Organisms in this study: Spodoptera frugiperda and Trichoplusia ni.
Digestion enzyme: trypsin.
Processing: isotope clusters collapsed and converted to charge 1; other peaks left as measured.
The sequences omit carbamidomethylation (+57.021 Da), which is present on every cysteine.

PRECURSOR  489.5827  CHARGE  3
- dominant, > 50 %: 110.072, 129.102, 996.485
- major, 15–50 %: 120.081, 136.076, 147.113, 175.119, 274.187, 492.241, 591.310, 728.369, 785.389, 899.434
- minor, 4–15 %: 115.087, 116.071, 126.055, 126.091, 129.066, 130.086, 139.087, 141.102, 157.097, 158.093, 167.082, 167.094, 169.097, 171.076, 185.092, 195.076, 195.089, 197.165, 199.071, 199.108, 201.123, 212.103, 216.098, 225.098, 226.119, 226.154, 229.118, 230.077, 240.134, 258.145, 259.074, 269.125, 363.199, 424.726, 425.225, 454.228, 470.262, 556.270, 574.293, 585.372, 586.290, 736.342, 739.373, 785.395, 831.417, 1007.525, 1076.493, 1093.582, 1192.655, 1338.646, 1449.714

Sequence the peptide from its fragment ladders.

Precursor m/z 489.5827, charge 3+, neutral mass 1465.726 Da.

y ions in order from the C-terminus, measured from water plus a proton (19.018):
y1 175.119: +156.101 = R
y3 363.199: +188.080 = a mass that would fit G + M, or S + T
y4 492.241: +129.042 = E
y5 591.310: +99.069 = V
y6 728.369: +137.059 = H
y7 785.389: +57.020 = G
y8 899.434: +114.045 = N
y9 996.485: +97.051 = P
y(n) 1338.646: +342.161 = a mass that would fit R + W
Difference between MH+ and the last y ion: 128.09 = K

So far the sequence reads K[342.161]PNGHVE[188.080]R, with masses in place of the unread parts.

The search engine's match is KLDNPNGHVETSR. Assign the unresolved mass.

Gap 342.161 -> LDN (342.154)
Gap 188.080 -> TS (188.080)
Its calculated mass is 1465.727 Da, and the precursor gives 1465.726.

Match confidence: 99%
Ion assignments: 110.072 (imm(H)); 158.093 (y1-NH3+); 175.119 (y1+); 269.125 (internal PNG); 363.199 (y3+); 454.228 (b4-NH3+); 492.241 (y4+); 591.310 (y5+); 728.369 (y6+); 739.373 (b7+); 785.389 (y7+); 899.434 (y8+); 996.485 (y9+); 1338.646 (y12+)